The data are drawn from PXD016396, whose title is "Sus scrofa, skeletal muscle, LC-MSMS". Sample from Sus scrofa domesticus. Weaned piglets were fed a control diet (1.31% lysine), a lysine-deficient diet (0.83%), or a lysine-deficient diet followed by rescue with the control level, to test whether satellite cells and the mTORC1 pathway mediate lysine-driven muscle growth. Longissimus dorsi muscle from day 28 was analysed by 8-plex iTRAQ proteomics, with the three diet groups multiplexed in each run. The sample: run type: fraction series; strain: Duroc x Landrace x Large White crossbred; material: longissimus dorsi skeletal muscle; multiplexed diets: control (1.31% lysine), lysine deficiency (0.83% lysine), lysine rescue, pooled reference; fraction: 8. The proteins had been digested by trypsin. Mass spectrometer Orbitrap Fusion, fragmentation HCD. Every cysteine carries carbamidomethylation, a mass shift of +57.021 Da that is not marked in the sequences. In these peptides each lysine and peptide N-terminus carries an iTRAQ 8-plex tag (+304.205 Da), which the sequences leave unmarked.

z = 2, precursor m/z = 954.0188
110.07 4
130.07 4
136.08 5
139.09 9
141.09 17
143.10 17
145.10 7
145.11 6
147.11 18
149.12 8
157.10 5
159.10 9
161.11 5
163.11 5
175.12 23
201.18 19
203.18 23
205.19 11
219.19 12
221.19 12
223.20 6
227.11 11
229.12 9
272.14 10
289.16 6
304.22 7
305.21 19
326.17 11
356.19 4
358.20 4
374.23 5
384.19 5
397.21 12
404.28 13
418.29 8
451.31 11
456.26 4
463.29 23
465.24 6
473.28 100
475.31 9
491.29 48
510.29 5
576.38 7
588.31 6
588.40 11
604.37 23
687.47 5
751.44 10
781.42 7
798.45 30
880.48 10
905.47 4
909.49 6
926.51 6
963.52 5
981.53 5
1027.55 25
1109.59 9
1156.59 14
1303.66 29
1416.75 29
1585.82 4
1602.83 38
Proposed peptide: WLFETQPLDAINR (0.99)
Chemical formula: C81[13C]7H135N22[15N]O24 | Share of listed intensity explained: 55% | Cleavages seen: 10 of 12 | Precursor neutral mass: 1906.023 Da
Matched peaks:
175.12  y1+
289.16  y2+
473.28  y4+
588.31  y5+
798.45  y7+
926.51  y8+
1027.55  y9+
1156.59  y10+
1303.66  y11+
1416.75  y12+
491.29  b1+
604.37  b2+
751.44  b3+
880.48  b4+
981.53  b5+
1109.59  b6+
272.14  y2-NH3+
456.26  y4-NH3+
781.42  y7-NH3+
909.49  y8-NH3+
963.52  b5-H2O+
463.29  a1+
576.38  a2+
326.17  internal PLD
397.21  internal PLDA
510.29  internal PLDAI